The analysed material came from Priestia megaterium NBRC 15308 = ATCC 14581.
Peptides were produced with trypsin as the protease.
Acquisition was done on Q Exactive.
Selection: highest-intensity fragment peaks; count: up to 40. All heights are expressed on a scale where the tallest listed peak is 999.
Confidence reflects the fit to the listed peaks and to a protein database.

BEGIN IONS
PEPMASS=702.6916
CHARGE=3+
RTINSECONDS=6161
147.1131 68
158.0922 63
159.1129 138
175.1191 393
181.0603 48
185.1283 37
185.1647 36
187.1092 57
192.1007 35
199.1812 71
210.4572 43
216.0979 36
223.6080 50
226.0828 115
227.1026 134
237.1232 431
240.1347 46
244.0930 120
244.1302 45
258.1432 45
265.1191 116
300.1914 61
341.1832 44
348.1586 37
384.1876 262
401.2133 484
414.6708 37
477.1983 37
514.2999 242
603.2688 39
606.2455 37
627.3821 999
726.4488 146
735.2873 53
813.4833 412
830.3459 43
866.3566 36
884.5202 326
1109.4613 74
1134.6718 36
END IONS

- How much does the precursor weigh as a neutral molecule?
  Using (m/z − 1.00728) × 3, the mass is 2105.053 Da.

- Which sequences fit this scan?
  {"TYTEEEINEIASVIIPER": 0.99}

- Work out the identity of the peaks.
  158.0922: y1-NH3, 159.1129: internal-SV-CO, 175.1191: y1, 185.1283: internal-IA, 187.1092: internal-SV, 216.0979: internal-NE-CO, 226.0828: internal-NE-H2O, 227.1026: internal-PE, 237.1232: a2, 240.1347: internal-ASV-H2O, 244.0930: internal-NE, 258.1432: internal-ASV, 265.1191: b2, 300.1914: internal-SVI, 348.1586: b3-H2O, 384.1876: y3-NH3, 401.2133: y3, 477.1983: b4-H2O, 514.2999: y4, 606.2455: b5-H2O, 627.3821: y5, 726.4488: y6, 735.2873: b6-H2O, 813.4833: y7, 884.5202: y8, 1109.4613: b9

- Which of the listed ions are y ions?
  y1, y3, y4, y5, y6, y7 and y8.

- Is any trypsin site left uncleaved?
  None present.